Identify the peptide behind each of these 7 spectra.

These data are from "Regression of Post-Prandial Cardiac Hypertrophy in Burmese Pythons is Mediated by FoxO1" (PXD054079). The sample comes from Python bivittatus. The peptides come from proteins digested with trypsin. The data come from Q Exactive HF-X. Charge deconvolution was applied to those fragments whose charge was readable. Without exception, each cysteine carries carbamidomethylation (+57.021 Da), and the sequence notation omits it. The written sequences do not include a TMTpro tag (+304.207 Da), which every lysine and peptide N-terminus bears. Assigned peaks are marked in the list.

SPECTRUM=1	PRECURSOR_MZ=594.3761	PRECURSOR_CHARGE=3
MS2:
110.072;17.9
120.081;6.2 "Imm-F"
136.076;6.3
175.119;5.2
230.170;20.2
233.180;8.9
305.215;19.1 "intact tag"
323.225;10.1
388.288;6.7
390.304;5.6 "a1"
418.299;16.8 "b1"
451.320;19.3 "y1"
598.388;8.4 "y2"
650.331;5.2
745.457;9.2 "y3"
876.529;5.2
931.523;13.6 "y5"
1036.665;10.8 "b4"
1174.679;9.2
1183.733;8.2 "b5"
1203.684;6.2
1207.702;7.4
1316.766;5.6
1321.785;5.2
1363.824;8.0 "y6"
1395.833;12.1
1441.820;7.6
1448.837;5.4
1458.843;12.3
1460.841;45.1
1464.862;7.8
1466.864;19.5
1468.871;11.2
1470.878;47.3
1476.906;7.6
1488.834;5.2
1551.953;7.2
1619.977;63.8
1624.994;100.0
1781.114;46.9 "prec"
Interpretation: LKGEFFK (near certain, 99%)
Calculated mass: 1780.1069 Da
Mass error: -0.2 ppm
Share of listed intensity explained: 27%
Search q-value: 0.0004
Organism: Python bivittatus
Neutral mass: 1780.106 Da

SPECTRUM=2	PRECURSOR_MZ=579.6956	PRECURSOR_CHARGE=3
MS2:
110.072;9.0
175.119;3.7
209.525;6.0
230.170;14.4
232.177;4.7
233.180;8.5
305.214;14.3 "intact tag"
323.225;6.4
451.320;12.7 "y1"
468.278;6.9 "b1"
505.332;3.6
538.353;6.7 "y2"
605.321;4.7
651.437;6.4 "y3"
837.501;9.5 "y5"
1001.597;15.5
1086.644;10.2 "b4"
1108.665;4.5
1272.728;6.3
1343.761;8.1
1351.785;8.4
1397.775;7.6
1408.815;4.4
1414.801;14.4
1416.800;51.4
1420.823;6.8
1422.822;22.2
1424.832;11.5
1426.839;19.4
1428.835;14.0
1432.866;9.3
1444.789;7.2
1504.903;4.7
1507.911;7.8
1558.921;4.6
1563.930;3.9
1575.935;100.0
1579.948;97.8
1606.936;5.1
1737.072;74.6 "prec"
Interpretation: YKGELSK (very likely, 90%)
Calculated mass: 1736.0654 Da
Mass error: -0.3 ppm
Share of listed intensity explained: 22%
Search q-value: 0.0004
Organism: Python bivittatus
Neutral mass: 1736.065 Da

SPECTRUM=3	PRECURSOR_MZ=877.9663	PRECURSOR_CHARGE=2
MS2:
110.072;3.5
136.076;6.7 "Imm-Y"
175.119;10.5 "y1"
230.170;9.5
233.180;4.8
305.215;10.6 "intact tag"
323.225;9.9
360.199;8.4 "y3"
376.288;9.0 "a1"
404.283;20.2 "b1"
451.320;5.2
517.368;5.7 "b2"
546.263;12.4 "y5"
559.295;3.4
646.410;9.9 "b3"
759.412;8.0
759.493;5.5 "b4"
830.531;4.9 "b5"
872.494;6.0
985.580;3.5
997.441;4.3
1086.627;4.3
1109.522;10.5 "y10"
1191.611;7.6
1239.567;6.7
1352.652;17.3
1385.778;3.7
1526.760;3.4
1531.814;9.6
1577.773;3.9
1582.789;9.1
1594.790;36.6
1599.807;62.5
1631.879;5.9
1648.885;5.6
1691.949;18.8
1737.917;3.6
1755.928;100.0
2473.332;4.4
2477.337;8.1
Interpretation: VLELASYEGEQGR (near certain, 99%)
Calculated mass: 1753.9171 Da
Mass error: +0.5 ppm
Share of listed intensity explained: 24%
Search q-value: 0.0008
Organism: Python bivittatus
Neutral mass: 1753.918 Da

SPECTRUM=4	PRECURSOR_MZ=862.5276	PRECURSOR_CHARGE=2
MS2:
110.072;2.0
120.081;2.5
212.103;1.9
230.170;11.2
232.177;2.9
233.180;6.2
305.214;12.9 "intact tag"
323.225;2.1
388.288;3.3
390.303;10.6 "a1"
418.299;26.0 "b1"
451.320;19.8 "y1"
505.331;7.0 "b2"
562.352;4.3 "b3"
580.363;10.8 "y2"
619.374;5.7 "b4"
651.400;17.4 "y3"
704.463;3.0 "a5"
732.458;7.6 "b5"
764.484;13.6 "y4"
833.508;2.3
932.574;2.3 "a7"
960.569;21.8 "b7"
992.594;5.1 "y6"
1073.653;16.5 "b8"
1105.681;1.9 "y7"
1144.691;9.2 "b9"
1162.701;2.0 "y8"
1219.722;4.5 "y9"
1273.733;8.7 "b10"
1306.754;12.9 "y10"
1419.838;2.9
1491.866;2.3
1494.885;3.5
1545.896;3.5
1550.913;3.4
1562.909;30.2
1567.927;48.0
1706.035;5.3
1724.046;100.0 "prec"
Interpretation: ISGGLEVLAEK (near certain, 99%)
Calculated mass: 1723.0377 Da
Mass error: +1.7 ppm
Share of listed intensity explained: 71%
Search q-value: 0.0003
Neutral mass: 1723.041 Da

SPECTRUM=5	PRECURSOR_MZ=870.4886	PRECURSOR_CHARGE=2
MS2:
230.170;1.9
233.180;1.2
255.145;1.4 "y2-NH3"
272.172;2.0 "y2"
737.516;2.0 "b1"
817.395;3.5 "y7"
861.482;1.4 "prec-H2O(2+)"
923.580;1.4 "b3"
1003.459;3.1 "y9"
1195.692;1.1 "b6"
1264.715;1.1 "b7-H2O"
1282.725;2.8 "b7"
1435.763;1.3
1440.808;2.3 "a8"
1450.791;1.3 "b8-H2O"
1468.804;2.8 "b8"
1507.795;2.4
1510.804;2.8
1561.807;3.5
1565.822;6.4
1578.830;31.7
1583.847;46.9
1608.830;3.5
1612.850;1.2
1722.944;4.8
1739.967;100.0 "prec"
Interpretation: KGESGQSWPR (very likely, 90%)
Calculated mass: 1738.9612 Da
Mass error: +0.9 ppm
Share of listed intensity explained: 54%
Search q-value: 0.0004
Organism: Python bivittatus
Neutral mass: 1738.963 Da

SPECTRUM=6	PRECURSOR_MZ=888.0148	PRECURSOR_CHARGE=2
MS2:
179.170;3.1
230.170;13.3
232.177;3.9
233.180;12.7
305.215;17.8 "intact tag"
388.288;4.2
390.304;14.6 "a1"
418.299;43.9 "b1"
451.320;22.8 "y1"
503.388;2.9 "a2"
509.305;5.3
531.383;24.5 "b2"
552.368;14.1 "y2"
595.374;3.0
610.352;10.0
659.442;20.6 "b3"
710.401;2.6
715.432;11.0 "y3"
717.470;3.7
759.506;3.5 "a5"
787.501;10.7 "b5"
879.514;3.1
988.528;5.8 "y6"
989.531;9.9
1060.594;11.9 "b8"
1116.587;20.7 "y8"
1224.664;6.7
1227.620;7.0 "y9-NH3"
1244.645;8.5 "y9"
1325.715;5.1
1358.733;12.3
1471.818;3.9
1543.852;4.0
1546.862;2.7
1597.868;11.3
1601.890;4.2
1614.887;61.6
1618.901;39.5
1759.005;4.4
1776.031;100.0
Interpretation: LLQGAGSEYTK (near certain, 99%)
Calculated mass: 1774.0122 Da
Mass error: +1.6 ppm
Share of listed intensity explained: 42%
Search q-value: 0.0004
Organism: Python bivittatus
Neutral mass: 1774.015 Da

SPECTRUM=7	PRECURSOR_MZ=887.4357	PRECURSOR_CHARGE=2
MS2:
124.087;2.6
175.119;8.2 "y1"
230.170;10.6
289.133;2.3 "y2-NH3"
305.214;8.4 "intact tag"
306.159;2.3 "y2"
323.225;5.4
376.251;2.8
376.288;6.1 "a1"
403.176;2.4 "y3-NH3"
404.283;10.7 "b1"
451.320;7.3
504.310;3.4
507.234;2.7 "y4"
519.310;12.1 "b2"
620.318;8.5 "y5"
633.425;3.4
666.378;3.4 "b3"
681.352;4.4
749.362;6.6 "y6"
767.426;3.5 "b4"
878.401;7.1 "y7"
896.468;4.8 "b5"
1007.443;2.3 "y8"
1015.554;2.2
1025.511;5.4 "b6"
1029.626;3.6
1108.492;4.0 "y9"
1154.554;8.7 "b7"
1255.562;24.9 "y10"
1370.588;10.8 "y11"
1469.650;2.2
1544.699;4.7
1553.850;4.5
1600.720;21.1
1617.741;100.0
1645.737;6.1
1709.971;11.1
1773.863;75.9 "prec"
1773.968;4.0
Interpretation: VDFTEEEISNMR (near certain, 99%)
Calculated mass: 1772.8576 Da
Mass error: -0.4 ppm
Share of listed intensity explained: 53%
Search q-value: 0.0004
Neutral mass: 1772.857 Da